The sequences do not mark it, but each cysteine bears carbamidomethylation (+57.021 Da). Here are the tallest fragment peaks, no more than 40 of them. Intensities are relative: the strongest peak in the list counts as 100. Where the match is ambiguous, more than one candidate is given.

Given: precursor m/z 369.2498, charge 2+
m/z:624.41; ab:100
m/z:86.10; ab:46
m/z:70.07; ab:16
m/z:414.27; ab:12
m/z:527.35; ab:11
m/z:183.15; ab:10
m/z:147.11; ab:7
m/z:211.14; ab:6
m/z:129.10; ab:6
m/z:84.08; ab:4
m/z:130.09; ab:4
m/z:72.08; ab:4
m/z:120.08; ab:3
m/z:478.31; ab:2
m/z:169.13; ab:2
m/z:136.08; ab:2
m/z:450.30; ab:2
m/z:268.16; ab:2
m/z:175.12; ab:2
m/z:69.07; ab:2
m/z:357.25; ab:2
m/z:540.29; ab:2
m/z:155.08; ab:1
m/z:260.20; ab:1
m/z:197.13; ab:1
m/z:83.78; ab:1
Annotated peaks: 624.41 -> y6; 86.10 -> imm(L/I); 70.07 -> imm(P); 414.27 -> y4; 527.35 -> y5; 183.15 -> a2; 147.11 -> y1; 211.14 -> b2; 129.10 -> y1-H2O; 84.08 -> imm(K-NH3); 130.09 -> y1-NH3; 268.16 -> internal PLG; 357.25 -> y3; 155.08 -> internal GP; 260.20 -> y2
Matches:
* IPLGPLK [0.99]
Formula: C36H64N8O8
Calculated mass: 736.4847 Da
Mass error: +0.5 ppm
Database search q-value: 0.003
Precursor neutral mass: 736.485 Da

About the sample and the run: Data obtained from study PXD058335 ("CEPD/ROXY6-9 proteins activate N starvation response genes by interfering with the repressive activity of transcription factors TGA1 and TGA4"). In terms of species, the sample is from Arabidopsis thaliana. Recorded for this sample: strain: Col-0; material: root; treatment: biotin 150 µM, 1 h; extract: streptavidin pull-down of biotinylated proteins. Protease for the digest: trypsin. The mass spectrometer was Q Exactive HF. These are deconvoluted peaks, so an ion of higher charge, the precursor included, can appear at its 1+ m/z.